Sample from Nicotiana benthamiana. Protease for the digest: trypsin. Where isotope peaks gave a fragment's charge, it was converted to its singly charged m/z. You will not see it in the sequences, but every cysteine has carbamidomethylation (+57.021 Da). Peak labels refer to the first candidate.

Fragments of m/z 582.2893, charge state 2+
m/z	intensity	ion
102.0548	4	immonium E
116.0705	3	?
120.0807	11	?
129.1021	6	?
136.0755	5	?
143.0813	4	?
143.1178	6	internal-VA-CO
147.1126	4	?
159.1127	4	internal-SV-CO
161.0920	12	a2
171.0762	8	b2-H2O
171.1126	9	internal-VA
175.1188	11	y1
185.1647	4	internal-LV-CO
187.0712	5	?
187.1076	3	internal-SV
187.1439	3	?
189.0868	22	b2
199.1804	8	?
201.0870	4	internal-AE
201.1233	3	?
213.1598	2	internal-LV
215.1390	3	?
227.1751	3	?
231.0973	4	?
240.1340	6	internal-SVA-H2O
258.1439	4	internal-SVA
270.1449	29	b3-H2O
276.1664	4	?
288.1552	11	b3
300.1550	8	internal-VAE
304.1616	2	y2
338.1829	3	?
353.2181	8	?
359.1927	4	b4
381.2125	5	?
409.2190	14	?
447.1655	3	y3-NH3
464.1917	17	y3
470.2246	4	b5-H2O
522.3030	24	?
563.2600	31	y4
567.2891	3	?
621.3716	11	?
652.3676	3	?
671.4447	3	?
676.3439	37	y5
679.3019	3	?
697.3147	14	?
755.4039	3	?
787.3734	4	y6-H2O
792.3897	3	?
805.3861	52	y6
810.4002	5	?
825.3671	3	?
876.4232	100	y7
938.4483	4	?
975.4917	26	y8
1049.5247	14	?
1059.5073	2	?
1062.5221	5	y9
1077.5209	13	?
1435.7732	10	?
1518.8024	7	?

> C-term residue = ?
It is arginine (R).

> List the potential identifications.
TSVAELVCER
ID confidence: very strong

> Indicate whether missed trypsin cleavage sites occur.
There are none.